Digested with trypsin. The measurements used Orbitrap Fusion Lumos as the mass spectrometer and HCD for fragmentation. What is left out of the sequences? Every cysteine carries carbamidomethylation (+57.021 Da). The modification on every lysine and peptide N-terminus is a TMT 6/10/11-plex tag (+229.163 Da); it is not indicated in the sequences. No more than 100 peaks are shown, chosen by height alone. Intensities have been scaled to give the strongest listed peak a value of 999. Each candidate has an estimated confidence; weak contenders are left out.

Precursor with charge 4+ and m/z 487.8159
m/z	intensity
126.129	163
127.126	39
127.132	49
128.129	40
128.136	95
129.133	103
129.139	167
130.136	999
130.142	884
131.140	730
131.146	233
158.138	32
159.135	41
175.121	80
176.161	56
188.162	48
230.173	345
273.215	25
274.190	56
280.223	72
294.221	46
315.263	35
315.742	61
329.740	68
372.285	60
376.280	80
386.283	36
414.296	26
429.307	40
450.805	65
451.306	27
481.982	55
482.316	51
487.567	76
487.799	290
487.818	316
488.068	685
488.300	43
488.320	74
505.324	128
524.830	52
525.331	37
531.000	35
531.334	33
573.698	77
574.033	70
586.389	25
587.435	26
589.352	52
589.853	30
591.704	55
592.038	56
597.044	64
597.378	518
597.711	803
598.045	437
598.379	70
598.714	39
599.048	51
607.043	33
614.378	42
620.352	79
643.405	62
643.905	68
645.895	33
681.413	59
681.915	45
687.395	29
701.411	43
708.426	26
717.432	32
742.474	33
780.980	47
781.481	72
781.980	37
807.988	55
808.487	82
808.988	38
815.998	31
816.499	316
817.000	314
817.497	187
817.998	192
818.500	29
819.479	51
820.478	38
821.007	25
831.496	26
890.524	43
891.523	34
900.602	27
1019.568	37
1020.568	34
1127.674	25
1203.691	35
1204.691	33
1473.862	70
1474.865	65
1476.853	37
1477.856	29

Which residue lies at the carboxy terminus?
Lysine, i.e. K.

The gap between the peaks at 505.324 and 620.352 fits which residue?
Spacing 115.028 -> aspartate (D), residue mass 115.027.

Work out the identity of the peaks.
{"126.129": "reporter", "127.126": "reporter", "127.132": "reporter", "128.129": "reporter", "128.136": "reporter", "129.133": "reporter", "129.139": "reporter", "130.136": "reporter", "130.142": "reporter", "131.140": "reporter", "131.146": "reporter", "230.173": "tag ion", "294.221": "b1 2+", "329.740": "b2 2+", "376.280": "y1", "386.283": "b3 2+", "450.805": "b4 2+", "451.306": "b4 2+ M+1", "481.982": "b7 3+", "482.316": "b7 3+ M+1", "487.818": "p 4+", "488.068": "p 4+ M+1", "488.320": "p 4+ M+2", "505.324": "y2", "524.830": "y5 2+", "525.331": "y5 2+ M+1", "587.435": "b1", "589.352": "y6 2+", "589.853": "y6 2+ M+1", "620.352": "y3", "645.895": "y7 2+", "681.413": "y8 2+", "681.915": "y8 2+ M+1", "900.602": "b4"}

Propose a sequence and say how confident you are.
#1 KAIEAKDEK - 99%